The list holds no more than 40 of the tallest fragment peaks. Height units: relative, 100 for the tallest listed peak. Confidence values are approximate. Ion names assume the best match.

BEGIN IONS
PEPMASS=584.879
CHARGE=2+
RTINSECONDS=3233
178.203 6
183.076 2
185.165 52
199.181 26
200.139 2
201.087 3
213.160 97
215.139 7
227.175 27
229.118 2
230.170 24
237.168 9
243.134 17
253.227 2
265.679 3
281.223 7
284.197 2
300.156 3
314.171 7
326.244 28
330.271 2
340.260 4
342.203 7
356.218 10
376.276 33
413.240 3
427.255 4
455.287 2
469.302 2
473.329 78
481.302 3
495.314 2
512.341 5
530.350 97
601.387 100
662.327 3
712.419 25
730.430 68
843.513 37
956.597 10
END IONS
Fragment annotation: 183.076 EA-H2O internal, 185.165 a2, 199.181 LL-CO internal, 201.087 EA internal, 213.160 b2, 215.139 LE-CO internal, 227.175 LL internal, 230.170 whole tag, 243.134 LE internal, 314.171 LEA internal, 326.244 b3, 340.260 LLL internal, 356.218 LLE internal, 376.276 y1, 427.255 LLEA internal, 469.302 LLLE internal, 473.329 y2, 512.341 y3-H2O, 530.350 y3, 601.387 y4, 712.419 y5-H2O, 730.430 y5, 843.513 y6, 956.597 y7
Best match: VLLLEAGPK(+229.16) - confident, 99%
Monoisotopic mass: 1167.7430 Da; Intensity explained: 93%; Bond coverage: 7 of 8; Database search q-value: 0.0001; Source protein: Choline dehydrogenase, mitochondrial (Chdh, Q8BJ64); Order taken from the database: V1-L2

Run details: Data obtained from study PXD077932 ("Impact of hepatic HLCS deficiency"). Sample organism: Mus musculus. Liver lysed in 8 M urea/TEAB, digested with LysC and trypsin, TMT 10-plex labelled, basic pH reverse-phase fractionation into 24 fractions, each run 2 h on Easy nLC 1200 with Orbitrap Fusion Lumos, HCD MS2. Sample details: run type: fraction series; material: liver; genotype: Hlcs floxed; time: 24 h fasted; tmt mix: eGFP-injected control and iCre-injected Hlcs liver knockout; fraction: 5. Proteins were subjected to digestion with trypsin. The peptide ions were fragmented by HCD; the mass spectrometer was Orbitrap Fusion Lumos.